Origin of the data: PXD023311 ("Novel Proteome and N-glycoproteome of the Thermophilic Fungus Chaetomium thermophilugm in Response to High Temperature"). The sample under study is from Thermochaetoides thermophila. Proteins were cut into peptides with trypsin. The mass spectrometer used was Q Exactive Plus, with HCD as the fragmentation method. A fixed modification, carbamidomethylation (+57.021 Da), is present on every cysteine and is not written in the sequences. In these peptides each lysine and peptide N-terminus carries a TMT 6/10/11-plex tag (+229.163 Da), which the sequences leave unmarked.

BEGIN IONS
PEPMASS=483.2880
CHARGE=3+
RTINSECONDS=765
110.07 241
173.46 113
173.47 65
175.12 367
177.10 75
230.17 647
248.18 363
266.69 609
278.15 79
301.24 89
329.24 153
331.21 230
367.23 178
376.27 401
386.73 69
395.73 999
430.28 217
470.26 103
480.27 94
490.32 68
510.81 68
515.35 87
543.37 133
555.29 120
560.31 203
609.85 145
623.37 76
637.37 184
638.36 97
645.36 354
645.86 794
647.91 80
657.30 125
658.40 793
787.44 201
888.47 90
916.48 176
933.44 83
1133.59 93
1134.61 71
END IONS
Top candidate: VTIDEEKR - high, 99%
Molecular formula: C57[13C]8H112N14[15N]2O20
Monoisotopic mass: 1446.8448 Da
Precursor error: -1.8 ppm
Matched intensity: 56%
Source protein: alpha-glucosidase (CTHT_0064960, G0SG42)
Position in protein: 110-117
Observed mass: 1446.842 Da
Order not fixed by the main ion series: none
Marked peaks:
y1+ +R	175.12
y2++ +K	266.69
y3++ +E	331.21
y4++ +E	395.73
y7++ +TID	560.31
b1+ +V	329.24
b2+ +T	430.28
b3+ +I	543.37
b4+ +D	658.40
b5+ +E	787.44
b6+ +E	916.48
b7++ +K	637.37
y2-NH3+	515.35
y4-H2O++	386.73
a1+	301.24
tag ion	230.17